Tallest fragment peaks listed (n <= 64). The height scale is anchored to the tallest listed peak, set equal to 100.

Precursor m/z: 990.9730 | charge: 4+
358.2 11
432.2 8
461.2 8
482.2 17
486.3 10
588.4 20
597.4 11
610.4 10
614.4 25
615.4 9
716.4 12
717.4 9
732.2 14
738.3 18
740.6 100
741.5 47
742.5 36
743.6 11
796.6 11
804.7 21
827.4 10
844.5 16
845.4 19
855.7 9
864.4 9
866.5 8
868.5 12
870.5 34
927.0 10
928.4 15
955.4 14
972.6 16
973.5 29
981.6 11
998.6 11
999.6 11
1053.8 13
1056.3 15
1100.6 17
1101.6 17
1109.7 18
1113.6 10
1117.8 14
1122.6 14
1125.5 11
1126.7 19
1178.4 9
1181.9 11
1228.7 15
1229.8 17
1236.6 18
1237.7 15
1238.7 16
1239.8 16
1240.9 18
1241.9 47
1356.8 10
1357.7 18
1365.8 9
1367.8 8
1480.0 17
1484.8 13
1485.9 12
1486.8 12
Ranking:
1) FQ[+0.9840]ALQQQQQQQQNQQQQNQQPQQQQQQQQNPK (prob. 0.20)
2) FQALQQ[+0.9840]QQQQQQNQQQQNQQPQQQQQQQQNPK (prob. 0.15)
3) FQALQQQ[+0.9840]QQQQQNQQQQNQQPQQQQQQQQNPK (prob. 0.10)
4) FQALQQQQ[+0.9840]QQQQNQQQQNQQPQQQQQQQQNPK (prob. 0.10)
Same sequence; the site is what is uncertain.
Assignments (top candidate): 358.2 -> y3, 486.3 -> y4, 597.4 -> y5-NH3, 614.4 -> y5, 615.4 -> y5 iso1, 740.6 -> y12++, 742.5 -> y6, 743.6 -> y6 iso1, 804.7 -> y13++, 827.4 -> b7-H2O, 845.4 -> b7, 868.5 -> y14++, 870.5 -> y7, 973.5 -> b8, 981.6 -> y8-NH3, 998.6 -> y8, 1053.8 -> y17++, 1101.6 -> b9, 1113.6 -> b18++, 1117.8 -> y18++, 1126.7 -> y9, 1181.9 -> y19++, 1229.8 -> b10, 1238.7 -> y20++, 1241.9 -> b20++, 1357.7 -> b11, 1365.8 -> y11-NH3

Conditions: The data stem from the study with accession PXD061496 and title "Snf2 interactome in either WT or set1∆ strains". Species sampled: Saccharomyces cerevisiae. Sample conditions: material: Snf2-GFP affinity purification; extract: GFP nanobody pull-down, in-gel trypsin digest. The peptides result from digestion with trypsin. Tandem mass spectra were obtained on Orbitrap Fusion. MS2 resolution: low (0.5 m/z tolerance).